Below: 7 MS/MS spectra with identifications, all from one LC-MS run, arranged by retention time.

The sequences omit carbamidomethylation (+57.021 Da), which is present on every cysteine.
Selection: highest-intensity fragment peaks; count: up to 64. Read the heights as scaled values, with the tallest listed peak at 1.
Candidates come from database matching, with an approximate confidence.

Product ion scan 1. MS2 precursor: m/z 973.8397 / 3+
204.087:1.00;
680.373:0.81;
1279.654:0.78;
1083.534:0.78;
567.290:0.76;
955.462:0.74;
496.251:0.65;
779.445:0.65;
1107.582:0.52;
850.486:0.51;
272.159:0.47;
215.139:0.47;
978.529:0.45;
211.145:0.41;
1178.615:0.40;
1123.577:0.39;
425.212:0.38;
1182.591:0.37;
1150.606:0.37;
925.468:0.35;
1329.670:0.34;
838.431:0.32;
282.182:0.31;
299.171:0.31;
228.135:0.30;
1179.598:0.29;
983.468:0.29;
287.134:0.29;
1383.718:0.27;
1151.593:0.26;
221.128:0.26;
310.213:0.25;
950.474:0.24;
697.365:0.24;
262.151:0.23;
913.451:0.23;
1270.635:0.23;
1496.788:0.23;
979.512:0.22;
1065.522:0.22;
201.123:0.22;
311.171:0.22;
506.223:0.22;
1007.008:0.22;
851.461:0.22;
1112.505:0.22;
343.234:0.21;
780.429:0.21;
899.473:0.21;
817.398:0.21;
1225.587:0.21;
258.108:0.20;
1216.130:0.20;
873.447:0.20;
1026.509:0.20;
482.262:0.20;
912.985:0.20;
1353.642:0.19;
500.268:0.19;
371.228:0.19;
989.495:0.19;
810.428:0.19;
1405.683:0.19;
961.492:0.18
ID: VGAAISMTYVTGQPIVFVGTGQTYTDLK selected as M+2 - 90%
Annotated peaks:
204.087:1.00 unknown;
680.373:0.81 unknown;
1279.654:0.78 b13;
1083.534:0.78 y10;
567.290:0.76 unknown;
955.462:0.74 unknown;
496.251:0.65 unknown;
779.445:0.65 unknown;
1107.582:0.52 unknown;
850.486:0.51 unknown;
272.159:0.47 unknown;
215.139:0.47 unknown;
978.529:0.45 unknown;
211.145:0.41 unknown;
1178.615:0.40 unknown;
1123.577:0.39 a12;
425.212:0.38 unknown;
1182.591:0.37 y11;
1150.606:0.37 unknown;
925.468:0.35 y8;
1329.670:0.34 y12;
838.431:0.32 unknown;
282.182:0.31 unknown;
299.171:0.31 b4;
228.135:0.30 b3;
1179.598:0.29 unknown;
983.468:0.29 unknown;
287.134:0.29 unknown;
1383.718:0.27 unknown;
1151.593:0.26 b12;
221.128:0.26 unknown;
310.213:0.25 unknown;
950.474:0.24 unknown;
697.365:0.24 unknown;
262.151:0.23 unknown;
913.451:0.23 unknown;
1270.635:0.23 unknown;
1496.788:0.23 unknown;
979.512:0.22 unknown;
1065.522:0.22 y10-H2O;
201.123:0.22 unknown;
311.171:0.22 y5-H2O++;
506.223:0.22 unknown;
1007.008:0.22 unknown;
851.461:0.22 unknown;
1112.505:0.22 unknown;
343.234:0.21 unknown;
780.429:0.21 unknown;
899.473:0.21 unknown;
817.398:0.21 unknown;
1225.587:0.21 unknown;
258.108:0.20 unknown;
1216.130:0.20 unknown;
873.447:0.20 unknown;
1026.509:0.20 y9;
482.262:0.20 unknown;
912.985:0.20 unknown;
1353.642:0.19 unknown;
500.268:0.19 unknown;
371.228:0.19 unknown;
989.495:0.19 unknown;
810.428:0.19 unknown;
1405.683:0.19 unknown;
961.492:0.18 unknown

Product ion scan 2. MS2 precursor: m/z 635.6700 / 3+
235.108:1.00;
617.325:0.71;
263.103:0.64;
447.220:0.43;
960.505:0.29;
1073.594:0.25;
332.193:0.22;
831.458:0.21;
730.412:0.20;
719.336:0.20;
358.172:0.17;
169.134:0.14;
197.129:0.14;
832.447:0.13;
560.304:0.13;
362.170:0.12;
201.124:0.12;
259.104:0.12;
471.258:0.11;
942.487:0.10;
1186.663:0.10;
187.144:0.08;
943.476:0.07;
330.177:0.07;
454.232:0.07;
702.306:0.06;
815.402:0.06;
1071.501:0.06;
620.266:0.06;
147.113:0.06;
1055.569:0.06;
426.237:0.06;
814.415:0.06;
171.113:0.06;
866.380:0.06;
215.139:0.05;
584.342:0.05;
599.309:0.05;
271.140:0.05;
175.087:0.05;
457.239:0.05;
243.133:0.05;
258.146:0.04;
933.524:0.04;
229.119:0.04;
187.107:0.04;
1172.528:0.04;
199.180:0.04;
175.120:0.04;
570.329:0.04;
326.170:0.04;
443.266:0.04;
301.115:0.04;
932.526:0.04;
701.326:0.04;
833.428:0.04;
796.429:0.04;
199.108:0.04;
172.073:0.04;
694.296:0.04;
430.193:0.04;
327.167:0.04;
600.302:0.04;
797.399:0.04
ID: DFVSGNVLIETIGLN[Deamidated]GQK - 99%
Annotated peaks:
235.108:1.00 a2;
617.325:0.71 y6;
263.103:0.64 b2;
447.220:0.43 y4;
960.505:0.29 y9;
1073.594:0.25 y10;
332.193:0.22 y3;
831.458:0.21 y8;
730.412:0.20 y7;
719.336:0.20 b7;
358.172:0.17 int VSGN;
169.134:0.14 unknown;
197.129:0.14 int TI-H2O;
832.447:0.13 unknown;
560.304:0.13 y5;
362.170:0.12 b3;
201.124:0.12 int LN[Deamidated]-CO;
259.104:0.12 int SGN;
471.258:0.11 unknown;
942.487:0.10 y9-H2O;
1186.663:0.10 y11;
187.144:0.08 int TI-CO;
943.476:0.07 y9-NH3;
330.177:0.07 unknown;
454.232:0.07 unknown;
702.306:0.06 b7-NH3;
815.402:0.06 b8-NH3;
1071.501:0.06 unknown;
620.266:0.06 b6;
147.113:0.06 y1;
1055.569:0.06 y10-H2O;
426.237:0.06 unknown;
814.415:0.06 b8-H2O;
171.113:0.06 int IG;
866.380:0.06 unknown;
215.139:0.05 int TI;
584.342:0.05 unknown;
599.309:0.05 unknown;
271.140:0.05 int GNV;
175.087:0.05 unknown;
457.239:0.05 unknown;
243.133:0.05 int IE;
258.146:0.04 y2-NH3;
933.524:0.04 unknown;
229.119:0.04 int LN[Deamidated];
187.107:0.04 int VS;
1172.528:0.04 unknown;
199.180:0.04 unknown;
175.120:0.04 unknown;
570.329:0.04 unknown;
326.170:0.04 unknown;
443.266:0.04 unknown;
301.115:0.04 int N[Deamidated]GQ;
932.526:0.04 unknown;
701.326:0.04 b7-H2O;
833.428:0.04 unknown;
796.429:0.04 unknown;
199.108:0.04 unknown;
172.073:0.04 int GN;
694.296:0.04 unknown;
430.193:0.04 y4-NH3;
327.167:0.04 unknown;
600.302:0.04 y6-NH3;
797.399:0.04 unknown

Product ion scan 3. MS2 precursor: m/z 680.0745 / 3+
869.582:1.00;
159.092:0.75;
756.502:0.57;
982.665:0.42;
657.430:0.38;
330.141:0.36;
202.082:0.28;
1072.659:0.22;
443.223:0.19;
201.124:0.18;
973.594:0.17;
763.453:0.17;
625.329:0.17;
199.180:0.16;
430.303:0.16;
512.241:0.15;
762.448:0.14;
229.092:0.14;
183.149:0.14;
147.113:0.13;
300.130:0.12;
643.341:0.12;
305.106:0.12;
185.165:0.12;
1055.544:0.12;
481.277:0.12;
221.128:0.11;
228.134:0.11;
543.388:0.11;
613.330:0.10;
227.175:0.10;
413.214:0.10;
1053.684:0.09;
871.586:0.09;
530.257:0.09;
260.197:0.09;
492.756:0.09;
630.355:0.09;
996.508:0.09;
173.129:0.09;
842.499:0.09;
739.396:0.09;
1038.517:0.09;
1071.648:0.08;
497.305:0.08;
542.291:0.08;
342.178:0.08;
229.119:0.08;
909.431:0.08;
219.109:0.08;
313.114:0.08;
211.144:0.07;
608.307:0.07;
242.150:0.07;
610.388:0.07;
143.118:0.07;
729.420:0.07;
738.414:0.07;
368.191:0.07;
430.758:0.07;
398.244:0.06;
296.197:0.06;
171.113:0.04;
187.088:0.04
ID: SNQLSIINNAILVNLGLIK selected as M+1 - 99%
Annotated peaks:
869.582:1.00 y8;
159.092:0.75 unknown;
756.502:0.57 y7;
982.665:0.42 y9;
657.430:0.38 y6;
330.141:0.36 b3;
202.082:0.28 b2;
1072.659:0.22 unknown;
443.223:0.19 b4;
201.124:0.18 int LS;
973.594:0.17 unknown;
763.453:0.17 unknown;
625.329:0.17 b6-H2O;
199.180:0.16 int II-CO;
430.303:0.16 y4;
512.241:0.15 unknown;
762.448:0.14 unknown;
229.092:0.14 int NN;
183.149:0.14 unknown;
147.113:0.13 y1;
300.130:0.12 int NNA;
643.341:0.12 b6;
305.106:0.12 unknown;
185.165:0.12 unknown;
1055.544:0.12 b10;
481.277:0.12 unknown;
221.128:0.11 unknown;
228.134:0.11 int IN;
543.388:0.11 y5;
613.330:0.10 unknown;
227.175:0.10 int II;
413.214:0.10 int INNA;
1053.684:0.09 unknown;
871.586:0.09 unknown;
530.257:0.09 b5;
260.197:0.09 y2;
492.756:0.09 unknown;
630.355:0.09 unknown;
996.508:0.09 unknown;
173.129:0.09 int LS-CO;
842.499:0.09 unknown;
739.396:0.09 b7-NH3;
1038.517:0.09 b10-NH3;
1071.648:0.08 unknown;
497.305:0.08 unknown;
542.291:0.08 unknown;
342.178:0.08 int INN;
229.119:0.08 unknown;
909.431:0.08 unknown;
219.109:0.08 unknown;
313.114:0.08 b3-NH3;
211.144:0.07 unknown;
608.307:0.07 unknown;
242.150:0.07 int QL;
610.388:0.07 unknown;
143.118:0.07 int LG-CO;
729.420:0.07 unknown;
738.414:0.07 b7-H2O;
368.191:0.07 unknown;
430.758:0.07 unknown;
398.244:0.06 unknown;
296.197:0.06 unknown;
171.113:0.04 int LG;
187.088:0.04 unknown

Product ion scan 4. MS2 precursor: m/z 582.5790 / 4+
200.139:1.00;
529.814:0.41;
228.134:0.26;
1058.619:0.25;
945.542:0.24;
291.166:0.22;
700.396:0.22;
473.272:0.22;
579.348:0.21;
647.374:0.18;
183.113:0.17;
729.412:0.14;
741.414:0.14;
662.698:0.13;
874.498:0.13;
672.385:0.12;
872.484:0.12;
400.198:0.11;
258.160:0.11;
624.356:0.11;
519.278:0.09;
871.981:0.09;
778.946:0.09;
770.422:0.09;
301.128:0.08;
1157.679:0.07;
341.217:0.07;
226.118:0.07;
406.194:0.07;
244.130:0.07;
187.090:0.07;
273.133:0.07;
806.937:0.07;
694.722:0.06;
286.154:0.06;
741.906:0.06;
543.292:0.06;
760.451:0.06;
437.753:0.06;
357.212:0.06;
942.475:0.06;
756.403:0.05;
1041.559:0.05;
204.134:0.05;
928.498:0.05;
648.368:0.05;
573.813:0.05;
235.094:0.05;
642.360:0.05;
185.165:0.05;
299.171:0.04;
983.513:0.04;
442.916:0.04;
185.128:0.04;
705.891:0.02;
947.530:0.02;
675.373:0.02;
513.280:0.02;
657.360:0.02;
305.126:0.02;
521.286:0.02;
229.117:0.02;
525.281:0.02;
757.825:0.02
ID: NLLDKWVNWVLANIKIDSGK selected as M+1 - 99%
Annotated peaks:
200.139:1.00 a2;
529.814:0.41 y10++;
228.134:0.26 b2;
1058.619:0.25 y10;
945.542:0.24 y9;
291.166:0.22 y3;
700.396:0.22 y18+++;
473.272:0.22 y9++;
579.348:0.21 y11++;
647.374:0.18 y6;
183.113:0.17 unknown;
729.412:0.14 y13++;
741.414:0.14 unknown;
662.698:0.13 y17+++;
874.498:0.13 y8;
672.385:0.12 y12++;
872.484:0.12 y15++ isotope;
400.198:0.11 int WVN;
258.160:0.11 int WV-CO;
624.356:0.11 y16+++;
519.278:0.09 y5;
871.981:0.09 y15++;
778.946:0.09 y14++;
770.422:0.09 b6;
301.128:0.08 int NW;
1157.679:0.07 y11;
341.217:0.07 b3;
226.118:0.07 unknown;
406.194:0.07 y4;
244.130:0.07 int DK;
187.090:0.07 unknown;
273.133:0.07 int NW-CO;
806.937:0.07 unknown;
694.722:0.06 unknown;
286.154:0.06 int WV;
741.906:0.06 unknown;
543.292:0.06 int LDKW;
760.451:0.06 y7;
437.753:0.06 y8++;
357.212:0.06 int LDK;
942.475:0.06 unknown;
756.403:0.05 unknown;
1041.559:0.05 y18-NH3++;
204.134:0.05 y2;
928.498:0.05 y9-NH3;
648.368:0.05 unknown;
573.813:0.05 unknown;
235.094:0.05 unknown;
642.360:0.05 unknown;
185.165:0.05 unknown;
299.171:0.04 int LAN;
983.513:0.04 unknown;
442.916:0.04 unknown;
185.128:0.04 int LA;
705.891:0.02 unknown;
947.530:0.02 unknown;
675.373:0.02 unknown;
513.280:0.02 int NWVL;
657.360:0.02 unknown;
305.126:0.02 unknown;
521.286:0.02 unknown;
229.117:0.02 int LD;
525.281:0.02 unknown;
757.825:0.02 unknown

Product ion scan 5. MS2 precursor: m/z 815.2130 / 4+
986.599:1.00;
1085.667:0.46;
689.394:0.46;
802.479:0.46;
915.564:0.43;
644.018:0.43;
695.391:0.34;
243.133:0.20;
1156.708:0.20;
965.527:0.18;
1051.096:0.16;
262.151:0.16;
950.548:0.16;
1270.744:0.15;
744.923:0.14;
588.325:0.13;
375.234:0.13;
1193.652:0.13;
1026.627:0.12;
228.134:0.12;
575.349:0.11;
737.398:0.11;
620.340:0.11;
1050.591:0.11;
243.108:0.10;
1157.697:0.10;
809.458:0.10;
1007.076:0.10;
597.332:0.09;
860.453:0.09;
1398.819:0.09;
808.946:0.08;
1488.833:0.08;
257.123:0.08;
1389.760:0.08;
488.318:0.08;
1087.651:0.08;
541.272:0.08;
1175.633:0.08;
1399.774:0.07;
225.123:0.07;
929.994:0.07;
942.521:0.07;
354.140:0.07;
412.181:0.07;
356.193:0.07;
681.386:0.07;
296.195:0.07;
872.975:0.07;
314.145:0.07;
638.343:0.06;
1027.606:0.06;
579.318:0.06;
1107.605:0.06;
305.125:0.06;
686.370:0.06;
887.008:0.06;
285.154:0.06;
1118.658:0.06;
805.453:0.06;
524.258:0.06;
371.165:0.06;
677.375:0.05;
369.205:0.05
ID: EIPIGSLVTHLSSTPVVQQNAVALINSLLSR selected as M+1 - 90%
Annotated peaks:
986.599:1.00 y9;
1085.667:0.46 y10;
689.394:0.46 y6;
802.479:0.46 y7;
915.564:0.43 y8;
644.018:0.43 unknown;
695.391:0.34 unknown;
243.133:0.20 b2;
1156.708:0.20 y11;
965.527:0.18 unknown;
1051.096:0.16 unknown;
262.151:0.16 y2;
950.548:0.16 unknown;
1270.744:0.15 y12;
744.923:0.14 unknown;
588.325:0.13 unknown;
375.234:0.13 y3;
1193.652:0.13 unknown;
1026.627:0.12 unknown;
228.134:0.12 int VQ;
575.349:0.11 y5;
737.398:0.11 unknown;
620.340:0.11 unknown;
1050.591:0.11 unknown;
243.108:0.10 int QN;
1157.697:0.10 unknown;
809.458:0.10 unknown;
1007.076:0.10 unknown;
597.332:0.09 b6;
860.453:0.09 unknown;
1398.819:0.09 y13;
808.946:0.08 unknown;
1488.833:0.08 unknown;
257.123:0.08 int QQ;
1389.760:0.08 unknown;
488.318:0.08 y4;
1087.651:0.08 unknown;
541.272:0.08 unknown;
1175.633:0.08 unknown;
1399.774:0.07 unknown;
225.123:0.07 b2-H2O;
929.994:0.07 unknown;
942.521:0.07 unknown;
354.140:0.07 unknown;
412.181:0.07 unknown;
356.193:0.07 int VQQ;
681.386:0.07 unknown;
296.195:0.07 int PVV;
872.975:0.07 unknown;
314.145:0.07 int QNA;
638.343:0.06 unknown;
1027.606:0.06 unknown;
579.318:0.06 b6-H2O;
1107.605:0.06 unknown;
305.125:0.06 unknown;
686.370:0.06 unknown;
887.008:0.06 unknown;
285.154:0.06 int NAV;
1118.658:0.06 unknown;
805.453:0.06 unknown;
524.258:0.06 unknown;
371.165:0.06 int QQN;
677.375:0.05 unknown;
369.205:0.05 unknown

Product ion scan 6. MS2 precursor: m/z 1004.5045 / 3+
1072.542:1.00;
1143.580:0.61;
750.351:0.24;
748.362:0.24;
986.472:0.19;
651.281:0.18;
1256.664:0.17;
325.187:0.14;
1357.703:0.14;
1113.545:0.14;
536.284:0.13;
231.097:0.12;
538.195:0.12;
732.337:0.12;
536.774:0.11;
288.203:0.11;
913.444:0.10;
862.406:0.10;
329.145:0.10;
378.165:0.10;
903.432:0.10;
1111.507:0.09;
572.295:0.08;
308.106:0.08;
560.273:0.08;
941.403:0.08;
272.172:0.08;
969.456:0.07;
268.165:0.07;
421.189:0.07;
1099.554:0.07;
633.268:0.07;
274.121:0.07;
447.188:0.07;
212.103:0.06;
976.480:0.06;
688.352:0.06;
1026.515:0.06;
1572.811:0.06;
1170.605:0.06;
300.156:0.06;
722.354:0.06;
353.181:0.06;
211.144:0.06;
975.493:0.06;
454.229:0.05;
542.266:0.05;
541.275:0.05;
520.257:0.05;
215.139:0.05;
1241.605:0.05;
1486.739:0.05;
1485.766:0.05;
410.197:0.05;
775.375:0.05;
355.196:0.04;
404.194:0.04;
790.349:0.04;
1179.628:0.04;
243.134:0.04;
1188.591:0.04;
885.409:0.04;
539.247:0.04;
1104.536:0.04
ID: TEFCIVPVASWFSGATIAPLNPDYTPR selected as M+2 - 99%
Annotated peaks:
1072.542:1.00 y9;
1143.580:0.61 y10;
750.351:0.24 b6;
748.362:0.24 y6;
986.472:0.19 unknown;
651.281:0.18 b5;
1256.664:0.17 y11;
325.187:0.14 int PLN;
1357.703:0.14 y12;
1113.545:0.14 unknown;
536.284:0.13 y4;
231.097:0.12 b2;
538.195:0.12 b4;
732.337:0.12 b6-H2O;
536.774:0.11 y9++;
288.203:0.11 unknown;
913.444:0.10 unknown;
862.406:0.10 y7;
329.145:0.10 unknown;
378.165:0.10 b3;
903.432:0.10 unknown;
1111.507:0.09 unknown;
572.295:0.08 y10++;
308.106:0.08 int FC;
560.273:0.08 unknown;
941.403:0.08 unknown;
272.172:0.08 y2;
969.456:0.07 unknown;
268.165:0.07 int PVA;
421.189:0.07 int FCI;
1099.554:0.07 unknown;
633.268:0.07 b5-H2O;
274.121:0.07 int CI;
447.188:0.07 unknown;
212.103:0.06 int NP;
976.480:0.06 unknown;
688.352:0.06 unknown;
1026.515:0.06 unknown;
1572.811:0.06 y15;
1170.605:0.06 unknown;
300.156:0.06 unknown;
722.354:0.06 a6;
353.181:0.06 unknown;
211.144:0.06 int PL;
975.493:0.06 y8;
454.229:0.05 unknown;
542.266:0.05 unknown;
541.275:0.05 int PVASW;
520.257:0.05 int FCIV;
215.139:0.05 int TI;
1241.605:0.05 unknown;
1486.739:0.05 unknown;
1485.766:0.05 y14;
410.197:0.05 unknown;
775.375:0.05 unknown;
355.196:0.04 int PVAS;
404.194:0.04 unknown;
790.349:0.04 unknown;
1179.628:0.04 unknown;
243.134:0.04 unknown;
1188.591:0.04 unknown;
885.409:0.04 unknown;
539.247:0.04 unknown;
1104.536:0.04 b10

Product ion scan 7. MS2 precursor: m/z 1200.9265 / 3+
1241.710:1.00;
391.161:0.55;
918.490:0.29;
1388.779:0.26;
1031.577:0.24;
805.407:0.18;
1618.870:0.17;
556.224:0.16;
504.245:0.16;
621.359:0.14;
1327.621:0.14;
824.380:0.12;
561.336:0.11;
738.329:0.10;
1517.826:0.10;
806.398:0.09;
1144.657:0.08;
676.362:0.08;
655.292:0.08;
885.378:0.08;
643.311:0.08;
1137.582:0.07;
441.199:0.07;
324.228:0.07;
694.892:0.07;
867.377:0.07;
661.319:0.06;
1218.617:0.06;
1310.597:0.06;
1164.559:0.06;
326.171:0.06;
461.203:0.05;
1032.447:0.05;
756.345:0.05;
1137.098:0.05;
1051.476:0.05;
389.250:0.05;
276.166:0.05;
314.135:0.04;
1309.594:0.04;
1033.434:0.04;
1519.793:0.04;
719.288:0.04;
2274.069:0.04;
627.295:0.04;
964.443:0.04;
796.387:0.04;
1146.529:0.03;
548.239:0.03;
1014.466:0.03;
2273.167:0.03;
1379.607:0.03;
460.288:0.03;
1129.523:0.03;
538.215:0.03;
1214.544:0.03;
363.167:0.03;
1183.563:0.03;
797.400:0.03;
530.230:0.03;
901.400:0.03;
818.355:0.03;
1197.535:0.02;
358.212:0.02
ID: NEFIPTDFSLYPIDDDVTEFPIIIEDTALTR selected as M+1 - 99%
Annotated peaks:
1241.710:1.00 y11;
391.161:0.55 b3;
918.490:0.29 y8;
1388.779:0.26 y12;
1031.577:0.24 y9;
805.407:0.18 y7;
1618.870:0.17 y14;
556.224:0.16 int PIDDD;
504.245:0.16 b4;
621.359:0.14 y11++;
1327.621:0.14 b11;
824.380:0.12 unknown;
561.336:0.11 y5;
738.329:0.10 unknown;
1517.826:0.10 y13;
806.398:0.09 unknown;
1144.657:0.08 y10;
676.362:0.08 y6;
655.292:0.08 int PIDDDV;
885.378:0.08 unknown;
643.311:0.08 unknown;
1137.582:0.07 unknown;
441.199:0.07 int PIDD;
324.228:0.07 int PII;
694.892:0.07 y12++;
867.377:0.07 unknown;
661.319:0.06 int PTDFSL;
1218.617:0.06 y21++;
1310.597:0.06 b11-NH3;
1164.559:0.06 b10;
326.171:0.06 int PID;
461.203:0.05 int PTDF;
1032.447:0.05 unknown;
756.345:0.05 unknown;
1137.098:0.05 unknown;
1051.476:0.05 b9;
389.250:0.05 y3;
276.166:0.05 y2;
314.135:0.04 int PTD;
1309.594:0.04 unknown;
1033.434:0.04 unknown;
1519.793:0.04 unknown;
719.288:0.04 unknown;
2274.069:0.04 unknown;
627.295:0.04 unknown;
964.443:0.04 b8;
796.387:0.04 unknown;
1146.529:0.03 unknown;
548.239:0.03 int PTDFS;
1014.466:0.03 unknown;
2273.167:0.03 y20;
1379.607:0.03 unknown;
460.288:0.03 y4;
1129.523:0.03 unknown;
538.215:0.03 unknown;
1214.544:0.03 unknown;
363.167:0.03 a3;
1183.563:0.03 unknown;
797.400:0.03 unknown;
530.230:0.03 unknown;
901.400:0.03 unknown;
818.355:0.03 unknown;
1197.535:0.02 unknown;
358.212:0.02 int FIP

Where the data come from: The specimen is from Psylliodes chrysocephalus. The sample: material: whole body, adult females (pool of 4). Digestion protease: trypsin. Spectra were acquired by HCD fragmentation; the instrument was Q Exactive.